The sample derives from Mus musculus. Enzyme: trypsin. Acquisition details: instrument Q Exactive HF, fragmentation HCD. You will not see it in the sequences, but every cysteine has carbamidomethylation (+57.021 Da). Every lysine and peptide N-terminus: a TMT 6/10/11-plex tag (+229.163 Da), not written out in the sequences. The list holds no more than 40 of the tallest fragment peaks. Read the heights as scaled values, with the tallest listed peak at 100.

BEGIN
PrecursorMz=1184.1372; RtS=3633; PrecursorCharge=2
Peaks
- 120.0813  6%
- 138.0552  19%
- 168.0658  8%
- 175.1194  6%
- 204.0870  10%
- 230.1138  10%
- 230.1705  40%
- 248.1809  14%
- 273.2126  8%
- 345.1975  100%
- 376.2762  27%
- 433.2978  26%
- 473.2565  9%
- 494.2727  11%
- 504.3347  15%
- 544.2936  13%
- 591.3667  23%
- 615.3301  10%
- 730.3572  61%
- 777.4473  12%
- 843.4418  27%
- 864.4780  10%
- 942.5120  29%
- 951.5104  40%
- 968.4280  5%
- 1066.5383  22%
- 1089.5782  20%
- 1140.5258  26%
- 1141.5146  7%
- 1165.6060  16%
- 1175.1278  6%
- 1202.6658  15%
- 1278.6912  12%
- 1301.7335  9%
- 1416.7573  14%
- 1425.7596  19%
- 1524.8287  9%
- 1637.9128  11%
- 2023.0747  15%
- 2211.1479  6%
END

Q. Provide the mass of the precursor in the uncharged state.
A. It is 2366.260 Da, since (m/z − 1.00728) × 2 gives that value.

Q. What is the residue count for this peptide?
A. Number of residues: 19.

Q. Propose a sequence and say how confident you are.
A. N(+0.98)GAAADIVFLVDSSWSAGK (very strong)

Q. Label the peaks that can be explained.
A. 120.0813: imm. F, 230.1705: whole tag, 345.1975: b1, 376.2762: y1, 433.2978: y2, 473.2565: b3, 504.3347: y3, 544.2936: b4, 591.3667: y4, 615.3301: b5, 730.3572: b6, 777.4473: y5, 843.4418: b7, 864.4780: y6, 942.5120: b8, 951.5104: y7, 1066.5383: y8, 1089.5782: b9, 1165.6060: y9, 1175.1278: precursor-H2O 2+, 1202.6658: b10, 1278.6912: y10, 1301.7335: b11, 1416.7573: b12, 1425.7596: y11, 1524.8287: y12, 1637.9128: y13, 2023.0747: y18

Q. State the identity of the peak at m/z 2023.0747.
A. At m/z 2023.0747 the ion is y18, which denotes the last 18 residues (GAAADIVFLVDSSWSAGK), charge 1+.

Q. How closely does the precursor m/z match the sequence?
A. Theory gives m/z 1184.1335; the error is then +3.2 ppm.

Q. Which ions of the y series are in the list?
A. y1, y2, y3, y4, y5, y6, y7, y8, y9, y10, y11, y12, y13 and y18.

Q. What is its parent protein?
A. Collagen alpha-3(VI) chain (Col6a3, E9PWQ3), residues 33 to 51.